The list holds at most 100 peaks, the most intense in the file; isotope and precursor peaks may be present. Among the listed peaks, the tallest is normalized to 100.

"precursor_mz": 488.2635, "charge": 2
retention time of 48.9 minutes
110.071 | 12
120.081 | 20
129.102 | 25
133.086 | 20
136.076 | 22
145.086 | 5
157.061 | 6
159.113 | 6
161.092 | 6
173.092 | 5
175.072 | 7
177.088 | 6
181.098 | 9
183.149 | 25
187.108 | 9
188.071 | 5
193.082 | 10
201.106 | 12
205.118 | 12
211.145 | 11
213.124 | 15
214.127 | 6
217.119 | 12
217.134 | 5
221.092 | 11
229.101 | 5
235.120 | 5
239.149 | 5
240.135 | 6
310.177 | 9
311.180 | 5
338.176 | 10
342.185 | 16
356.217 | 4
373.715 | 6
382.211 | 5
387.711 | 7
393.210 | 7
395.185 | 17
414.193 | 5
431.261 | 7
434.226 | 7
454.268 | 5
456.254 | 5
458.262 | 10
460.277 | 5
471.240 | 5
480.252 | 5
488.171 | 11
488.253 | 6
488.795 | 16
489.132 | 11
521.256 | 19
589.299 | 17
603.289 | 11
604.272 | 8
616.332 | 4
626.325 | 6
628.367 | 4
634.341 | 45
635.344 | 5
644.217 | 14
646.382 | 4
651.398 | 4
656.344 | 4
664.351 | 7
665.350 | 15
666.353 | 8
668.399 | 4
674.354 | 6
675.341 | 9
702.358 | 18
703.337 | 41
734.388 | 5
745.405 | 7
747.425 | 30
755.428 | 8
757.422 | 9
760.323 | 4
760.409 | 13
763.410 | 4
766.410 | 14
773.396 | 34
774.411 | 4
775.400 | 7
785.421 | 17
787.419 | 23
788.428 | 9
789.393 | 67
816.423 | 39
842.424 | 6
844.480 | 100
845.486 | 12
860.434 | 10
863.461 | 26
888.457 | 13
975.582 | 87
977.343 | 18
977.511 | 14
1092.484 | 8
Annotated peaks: 177.09 [y2], 434.23 [y4], 521.26 [y5], 634.34 [y6], 747.43 [y7], 844.48 [y8], 229.10 [b2], 342.19 [b3], 616.33 [y6-H2O], 201.11 [a2], 635.34 [y6 iso1], 845.49 [y8 iso1]
Top candidate: MPILSKESA
Probability correct: 99%
Precursor mass error: +1.8 ppm; Measured neutral mass: 974.512 Da; Order taken from the database: K6-E7, S8-A9

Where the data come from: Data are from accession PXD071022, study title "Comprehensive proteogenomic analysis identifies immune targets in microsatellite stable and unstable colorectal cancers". The sample material stems from Homo sapiens. Sample conditions: material: primary tumor tissue (colon); clinical group: colorectal adenocarcinoma; extract: HLA class I peptides (W6/32 immunoprecipitation). Protease: none. Instrument: Orbitrap Ascend.